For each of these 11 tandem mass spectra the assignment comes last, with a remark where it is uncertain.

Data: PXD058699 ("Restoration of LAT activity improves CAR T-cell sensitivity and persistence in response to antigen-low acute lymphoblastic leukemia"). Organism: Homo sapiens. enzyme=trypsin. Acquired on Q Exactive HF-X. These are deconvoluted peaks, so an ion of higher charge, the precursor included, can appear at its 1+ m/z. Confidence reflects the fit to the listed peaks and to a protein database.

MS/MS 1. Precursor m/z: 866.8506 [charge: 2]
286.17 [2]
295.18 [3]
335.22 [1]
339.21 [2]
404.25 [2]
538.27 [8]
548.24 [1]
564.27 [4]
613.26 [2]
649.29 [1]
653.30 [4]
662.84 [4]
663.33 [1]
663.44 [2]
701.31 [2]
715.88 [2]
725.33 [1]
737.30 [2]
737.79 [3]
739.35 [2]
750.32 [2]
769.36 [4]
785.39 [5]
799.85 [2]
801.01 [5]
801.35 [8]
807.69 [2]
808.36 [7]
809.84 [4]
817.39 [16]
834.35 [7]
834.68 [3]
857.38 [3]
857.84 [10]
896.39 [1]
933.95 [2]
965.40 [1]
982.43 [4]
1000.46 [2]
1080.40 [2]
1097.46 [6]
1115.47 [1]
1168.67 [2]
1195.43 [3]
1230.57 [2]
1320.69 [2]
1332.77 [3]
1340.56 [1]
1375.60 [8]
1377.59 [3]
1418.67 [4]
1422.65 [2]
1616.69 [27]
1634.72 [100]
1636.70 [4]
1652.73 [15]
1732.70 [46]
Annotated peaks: y2 (295.18) | y5 (538.27) | y6 (653.30) | y8 (896.39) | y10²⁺ (613.26) | b9 (1080.40) | b10 (1195.43) | y7-H2O (750.32) | y9-H3PO4 (965.40) | y10-H3PO4²⁺ (564.27) | b7-H3PO4 (739.35) | b9-H3PO4 (982.43) | b10-H3PO4 (1097.46) | b13-H3PO4 (1340.56) | precursor-H2O²⁺ (857.84) | precursor (1732.70)
Putative IDs:
#1 YGATDR[+6.0201]S[+79.9663]QDDGGENR[+6.0201] | good
Theoretical neutral mass: 1731.6888 Da
Mass error: -1.3 ppm

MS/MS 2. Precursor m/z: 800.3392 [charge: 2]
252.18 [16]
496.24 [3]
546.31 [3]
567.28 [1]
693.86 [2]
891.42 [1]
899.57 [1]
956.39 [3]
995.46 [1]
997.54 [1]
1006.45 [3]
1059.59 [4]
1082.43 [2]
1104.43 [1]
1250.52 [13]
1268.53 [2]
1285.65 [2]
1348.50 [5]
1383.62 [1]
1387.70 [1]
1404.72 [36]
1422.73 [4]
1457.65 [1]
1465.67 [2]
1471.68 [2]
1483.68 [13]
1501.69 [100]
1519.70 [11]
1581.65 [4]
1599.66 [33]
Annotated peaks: y2 (252.18) | y4 (496.24) | y8 (956.39) | b10 (1104.43) | b12 (1348.50) | y10-H3PO4 (1082.43) | b6-H3PO4 (546.31) | b9-H3PO4 (891.42) | b10-H3PO4 (1006.45) | b12-H3PO4 (1250.52) | precursor (1599.66)
Putative IDs:
#1 ASVR[+6.0201]GS[+79.9663]SEEDEDAR[+6.0201] | fair
#2 AS[+79.9663]VR[+6.0201]GSSEEDEDAR[+6.0201] | speculative

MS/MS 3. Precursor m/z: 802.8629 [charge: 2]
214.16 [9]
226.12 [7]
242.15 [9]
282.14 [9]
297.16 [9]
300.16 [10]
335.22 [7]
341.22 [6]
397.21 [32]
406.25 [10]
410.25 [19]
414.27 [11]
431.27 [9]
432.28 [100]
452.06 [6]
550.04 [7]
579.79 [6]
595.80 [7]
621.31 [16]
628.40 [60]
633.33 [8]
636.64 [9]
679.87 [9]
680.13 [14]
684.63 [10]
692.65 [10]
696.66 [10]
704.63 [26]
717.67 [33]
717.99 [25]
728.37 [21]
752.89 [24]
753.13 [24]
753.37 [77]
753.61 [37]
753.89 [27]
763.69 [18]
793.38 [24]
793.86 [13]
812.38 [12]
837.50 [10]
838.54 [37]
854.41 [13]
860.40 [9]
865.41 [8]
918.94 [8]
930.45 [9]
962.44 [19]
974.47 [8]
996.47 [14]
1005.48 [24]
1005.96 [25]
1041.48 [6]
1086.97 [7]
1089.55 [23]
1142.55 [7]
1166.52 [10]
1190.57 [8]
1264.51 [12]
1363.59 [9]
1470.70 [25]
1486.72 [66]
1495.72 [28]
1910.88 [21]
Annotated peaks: no ion series assigned
Putative IDs: no peptide assigned

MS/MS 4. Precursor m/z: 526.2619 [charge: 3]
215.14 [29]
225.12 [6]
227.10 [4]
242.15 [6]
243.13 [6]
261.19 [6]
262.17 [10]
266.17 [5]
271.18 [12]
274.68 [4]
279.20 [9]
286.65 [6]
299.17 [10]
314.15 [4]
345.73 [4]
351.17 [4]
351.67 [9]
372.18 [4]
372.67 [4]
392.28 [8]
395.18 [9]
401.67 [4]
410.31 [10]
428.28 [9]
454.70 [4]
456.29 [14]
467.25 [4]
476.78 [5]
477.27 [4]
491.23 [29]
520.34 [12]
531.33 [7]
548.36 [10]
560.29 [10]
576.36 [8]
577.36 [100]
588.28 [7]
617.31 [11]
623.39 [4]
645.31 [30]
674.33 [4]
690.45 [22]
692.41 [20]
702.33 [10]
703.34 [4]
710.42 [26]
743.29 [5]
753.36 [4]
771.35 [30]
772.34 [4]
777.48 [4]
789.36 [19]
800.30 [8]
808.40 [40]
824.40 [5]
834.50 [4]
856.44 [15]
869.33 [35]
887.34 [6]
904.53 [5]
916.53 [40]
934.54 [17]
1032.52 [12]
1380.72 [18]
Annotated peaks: y2 (279.20) | y3 (392.28) | y5 (520.34) | y6 (577.36) | y7 (690.45) | y7²⁺ (345.73) | y8 (777.48) | y9 (834.50) | b7 (743.29) | b8 (800.30) | b9 (887.34) | y2-H2O (261.19) | y2-NH3 (262.17) | b5-H3PO4 (491.23) | b6-H3PO4 (588.28) | b7-H3PO4 (645.31) | b8-H3PO4 (702.33) | b8-H3PO4²⁺ (351.67) | b9-H3PO4 (789.36) | b9-H2O (869.33) | b9-H3PO4²⁺ (395.18) | int(LQ) (242.15) | int(LGGA) (299.17)
Putative IDs:
#1 DSR[+6.0201]GS[+79.9663]PGGSLGGALQK[+4.0251] | good
#2 DS[+79.9663]R[+6.0201]GSPGGSLGGALQK[+4.0251] | speculative
Theoretical neutral mass: 1575.7651 Da
Mass error: -0.8 ppm

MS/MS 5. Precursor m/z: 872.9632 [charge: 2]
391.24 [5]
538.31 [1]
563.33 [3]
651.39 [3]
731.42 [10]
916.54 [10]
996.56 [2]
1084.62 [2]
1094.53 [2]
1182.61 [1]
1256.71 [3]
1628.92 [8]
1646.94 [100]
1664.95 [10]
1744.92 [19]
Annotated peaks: y5 (563.33) | y7 (731.42) | y10 (1094.53) | b3 (391.24) | b4 (538.31) | b5 (651.39) | b10 (1182.61) | y10-H3PO4 (996.56) | y12-H3PO4 (1256.71) | b8-H3PO4 (916.54) | b10-H3PO4 (1084.62) | precursor (1744.92)
Putative IDs:
#1 R[+6.0201]IDFIPVS[+79.9663]PAPSPTR[+6.0201] | good
Theoretical neutral mass: 1743.9112 Da
Mass error: +0.4 ppm

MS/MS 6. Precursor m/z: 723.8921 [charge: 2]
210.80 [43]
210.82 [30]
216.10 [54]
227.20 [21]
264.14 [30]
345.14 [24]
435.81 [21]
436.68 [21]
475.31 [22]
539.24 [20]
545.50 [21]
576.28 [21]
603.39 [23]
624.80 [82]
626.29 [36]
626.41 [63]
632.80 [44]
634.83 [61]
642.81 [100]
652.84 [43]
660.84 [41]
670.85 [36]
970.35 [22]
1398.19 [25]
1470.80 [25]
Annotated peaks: no ion series assigned
Putative IDs: not identified

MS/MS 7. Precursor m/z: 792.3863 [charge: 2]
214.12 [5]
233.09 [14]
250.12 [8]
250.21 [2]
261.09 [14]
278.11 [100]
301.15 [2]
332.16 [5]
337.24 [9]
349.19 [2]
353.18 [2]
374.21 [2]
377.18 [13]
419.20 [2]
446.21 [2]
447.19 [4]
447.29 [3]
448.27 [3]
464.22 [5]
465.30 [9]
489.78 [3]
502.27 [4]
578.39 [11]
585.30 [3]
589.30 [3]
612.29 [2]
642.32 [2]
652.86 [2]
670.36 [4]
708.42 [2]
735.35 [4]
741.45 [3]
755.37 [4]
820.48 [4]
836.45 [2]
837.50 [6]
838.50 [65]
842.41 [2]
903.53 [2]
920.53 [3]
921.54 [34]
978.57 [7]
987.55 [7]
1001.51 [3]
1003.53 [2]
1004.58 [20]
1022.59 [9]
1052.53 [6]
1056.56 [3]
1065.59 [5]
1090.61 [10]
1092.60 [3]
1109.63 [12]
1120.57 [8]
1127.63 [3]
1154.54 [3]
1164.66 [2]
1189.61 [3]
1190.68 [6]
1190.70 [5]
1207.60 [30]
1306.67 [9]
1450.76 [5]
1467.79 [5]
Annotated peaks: y2 (250.21) | y3 (337.24) | y4 (465.30) | y5 (578.39) | y6 (741.45) | y7 (838.50) | y9 (1120.57) | y10 (1207.60) | y11 (1306.67) | b2 (278.11) | b3 (377.18) | b4 (464.22) | y4-H2O (447.29) | y4-NH3 (448.27) | y7-H2O (820.48) | y8-H3PO4 (921.54) | y8-H2O (1001.51) | y9-H3PO4 (1022.59) | y10-H3PO4 (1109.63) | b2-NH3 (261.09) | b4-H2O (446.21) | b4-NH3 (447.19) | a2 (250.12) | a3 (349.19) | int(NV) (214.12) | int(NVS) (301.15) | int(PYL) (374.21) | int(PYLQ) (502.27) | int(PYLQS) (589.30)
Putative IDs:
#1 YNVSTT[+79.9663]PYLQSVK[+4.0251] | firm
Theoretical neutral mass: 1582.7582 Da
Mass error: -0.1 ppm

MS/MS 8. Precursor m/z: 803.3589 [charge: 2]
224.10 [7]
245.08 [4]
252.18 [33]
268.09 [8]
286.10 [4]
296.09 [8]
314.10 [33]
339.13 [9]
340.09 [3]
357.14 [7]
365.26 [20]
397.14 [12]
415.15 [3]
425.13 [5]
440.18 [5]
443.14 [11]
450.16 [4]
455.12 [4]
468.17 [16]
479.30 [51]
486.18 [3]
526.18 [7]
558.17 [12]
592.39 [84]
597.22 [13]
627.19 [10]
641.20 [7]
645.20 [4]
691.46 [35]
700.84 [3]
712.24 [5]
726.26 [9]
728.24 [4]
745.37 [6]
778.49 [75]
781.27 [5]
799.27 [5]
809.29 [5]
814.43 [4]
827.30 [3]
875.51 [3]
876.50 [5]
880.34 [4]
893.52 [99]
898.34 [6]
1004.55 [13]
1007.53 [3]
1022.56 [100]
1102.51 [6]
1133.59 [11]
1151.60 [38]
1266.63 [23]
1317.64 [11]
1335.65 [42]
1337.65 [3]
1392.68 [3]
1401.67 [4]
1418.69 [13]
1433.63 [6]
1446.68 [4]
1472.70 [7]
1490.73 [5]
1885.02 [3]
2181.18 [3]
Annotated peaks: y2 (252.18) | y3 (365.26) | y4 (479.30) | y5 (592.39) | y6 (691.46) | y7 (778.49) | y8 (893.52) | y9 (1022.56) | y10 (1151.60) | y11 (1266.63) | y12 (1433.63) | b3 (340.09) | b4 (455.12) | y8-H2O (875.51) | y9-H2O (1004.55) | y10-H2O (1133.59) | y12-H3PO4 (1335.65) | b4-H3PO4 (357.14) | b5-H3PO4 (486.18) | int(DE) (245.08)
Putative IDs:
#1 ATS[+79.9663]DEEDSVLNIAR[+6.0201] | good
Theoretical neutral mass: 1604.7026 Da
Mass error: +0.4 ppm

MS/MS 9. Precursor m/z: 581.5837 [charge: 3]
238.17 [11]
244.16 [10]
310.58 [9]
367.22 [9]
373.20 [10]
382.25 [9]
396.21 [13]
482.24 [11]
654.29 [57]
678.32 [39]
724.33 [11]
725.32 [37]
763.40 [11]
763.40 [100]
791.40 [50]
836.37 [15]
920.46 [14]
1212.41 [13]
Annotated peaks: y2 (238.17) | y3 (367.22) | y4 (482.24) | y6 (654.29) | y7 (725.32) | y8-H2O (836.37) | b6-H3PO4 (678.32) | b7-H3PO4 (791.40) | b7-H3PO4²⁺ (396.21) | b8-H3PO4 (920.46)
Putative IDs:
#1 S[+79.9663]ER[+6.0201]TESLEAGDDESK[+4.0251] | tentative
#2 SER[+6.0201]TES[+79.9663]LEAGDDESK[+4.0251] | speculative
#3 SER[+6.0201]T[+79.9663]ESLEAGDDESK[+4.0251] | speculative

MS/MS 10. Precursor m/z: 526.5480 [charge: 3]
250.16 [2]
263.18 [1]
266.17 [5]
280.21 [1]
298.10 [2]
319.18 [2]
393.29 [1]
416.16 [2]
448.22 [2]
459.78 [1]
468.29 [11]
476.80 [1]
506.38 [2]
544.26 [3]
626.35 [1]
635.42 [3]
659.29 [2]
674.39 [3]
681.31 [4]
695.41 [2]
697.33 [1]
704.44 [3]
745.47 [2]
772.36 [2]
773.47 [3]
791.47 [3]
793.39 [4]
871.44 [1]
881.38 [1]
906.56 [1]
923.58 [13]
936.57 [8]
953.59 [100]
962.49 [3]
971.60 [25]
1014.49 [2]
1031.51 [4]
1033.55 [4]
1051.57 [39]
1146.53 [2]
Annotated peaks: y2 (266.17) | y4 (544.26) | y5 (681.31) | y8-H3PO4 (962.49) | b3-H2O (298.10)
Putative IDs:
#1 EGEDSS[+79.9663]VIHYDDK[+4.0251] | tentative
#2 EGEDS[+79.9663]SVIHYDDK[+4.0251] | speculative

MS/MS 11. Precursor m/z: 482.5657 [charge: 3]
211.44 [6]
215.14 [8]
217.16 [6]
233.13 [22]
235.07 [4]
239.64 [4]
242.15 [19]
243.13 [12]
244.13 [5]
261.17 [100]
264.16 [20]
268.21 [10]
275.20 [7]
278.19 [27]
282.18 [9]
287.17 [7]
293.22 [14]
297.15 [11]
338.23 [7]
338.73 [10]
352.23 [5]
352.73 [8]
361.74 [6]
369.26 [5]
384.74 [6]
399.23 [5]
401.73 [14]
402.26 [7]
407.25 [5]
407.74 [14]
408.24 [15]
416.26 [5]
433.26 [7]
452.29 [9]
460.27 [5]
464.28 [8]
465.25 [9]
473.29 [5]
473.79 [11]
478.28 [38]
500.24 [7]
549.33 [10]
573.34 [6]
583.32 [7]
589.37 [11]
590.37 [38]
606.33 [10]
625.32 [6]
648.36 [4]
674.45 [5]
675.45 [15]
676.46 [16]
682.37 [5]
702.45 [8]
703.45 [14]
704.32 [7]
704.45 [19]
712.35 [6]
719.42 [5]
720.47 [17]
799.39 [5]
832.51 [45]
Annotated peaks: y4 (478.28) | y4²⁺ (239.64) | y5 (625.32) | y6 (712.35) | y7 (799.39) | b4 (500.24) | y4-H2O (460.27) | b4-H3PO4 (402.26) | b5-H3PO4 (549.33)
Putative IDs:
#1 K[+4.0251]T[+79.9663]VSFSSM[+15.9949]PTEK[+4.0251] | tentative
#2 K[+4.0251]TVS[+79.9663]FSSM[+15.9949]PTEK[+4.0251] | speculative